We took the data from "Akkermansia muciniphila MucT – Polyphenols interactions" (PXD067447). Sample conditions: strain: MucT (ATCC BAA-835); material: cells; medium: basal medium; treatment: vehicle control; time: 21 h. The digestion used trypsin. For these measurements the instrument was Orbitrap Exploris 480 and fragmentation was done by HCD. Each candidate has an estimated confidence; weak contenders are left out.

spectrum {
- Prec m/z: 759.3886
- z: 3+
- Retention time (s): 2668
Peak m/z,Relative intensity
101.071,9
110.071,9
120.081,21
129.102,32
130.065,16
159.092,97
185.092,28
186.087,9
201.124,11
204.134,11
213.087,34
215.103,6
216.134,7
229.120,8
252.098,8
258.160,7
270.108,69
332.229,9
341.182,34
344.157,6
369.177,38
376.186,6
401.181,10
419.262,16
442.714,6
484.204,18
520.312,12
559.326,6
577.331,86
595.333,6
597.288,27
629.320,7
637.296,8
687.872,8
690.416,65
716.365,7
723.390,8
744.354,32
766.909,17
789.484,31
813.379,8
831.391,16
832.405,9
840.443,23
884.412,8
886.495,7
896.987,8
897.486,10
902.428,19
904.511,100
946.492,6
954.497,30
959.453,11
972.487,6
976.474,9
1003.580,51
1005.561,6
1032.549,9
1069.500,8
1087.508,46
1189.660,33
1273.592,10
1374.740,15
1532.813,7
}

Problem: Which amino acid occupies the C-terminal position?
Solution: That is lysine (K).

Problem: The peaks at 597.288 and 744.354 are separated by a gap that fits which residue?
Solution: The match is phenylalanine (F): gap 147.066, residue mass 147.068.

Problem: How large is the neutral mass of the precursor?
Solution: The calculation (m/z − 1.00728) × 3 returns 2275.144 Da.

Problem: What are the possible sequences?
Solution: DPGVDLFSAGQWVDVIGTSKGK
Estimated confidence: 0.85
Other candidates: PDGVDLFSAGQWVDVIGTSKGK (0.10)

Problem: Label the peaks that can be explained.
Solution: [(204.134, "y2"), (332.229, "y3"), (419.262, "y4"), (520.312, "y5"), (577.331, "y6"), (690.416, "y7"), (789.484, "y8"), (904.511, "y9"), (1003.580, "y10"), (1189.660, "y11"), (595.333, "y11++"), (1374.740, "y13"), (687.872, "y13++"), (723.390, "y14++"), (1532.813, "y15"), (766.909, "y15++"), (840.443, "y16++"), (896.987, "y17++"), (954.497, "y18++"), (1032.549, "y20++"), (213.087, "b2"), (270.108, "b3"), (369.177, "b4"), (484.204, "b5"), (597.288, "b6"), (744.354, "b7"), (831.391, "b8"), (902.428, "b9"), (959.453, "b10"), (1087.508, "b11"), (1273.592, "b12"), (129.102, "y1-H2O"), (559.326, "y6-H2O"), (886.495, "y9-H2O"), (252.098, "b3-H2O"), (813.379, "b8-H2O"), (884.412, "b9-H2O"), (1069.500, "b11-H2O"), (185.092, "a2"), (341.182, "a4"), (716.365, "a7"), (186.087, "internal GQ"), (201.124, "internal DL-CO"), (215.103, "internal VD"), (216.134, "internal SK"), (229.120, "internal DL"), (344.157, "internal SAGQ"), (376.186, "internal DLF"), (401.181, "internal WVD"), (101.071, "Imm-Q"), (120.081, "Imm-F"), (159.092, "Imm-W"), (897.486, "y17++ iso1")]

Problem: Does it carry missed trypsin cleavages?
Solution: Missed cleavage count: 1; located after K20.

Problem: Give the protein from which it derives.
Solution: Large ribosomal subunit protein uL3 (rplC, B2UMU0), residues 98 to 119.

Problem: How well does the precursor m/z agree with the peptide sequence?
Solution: Compared with the calculated m/z (759.3901), the error amounts to -2.0 ppm.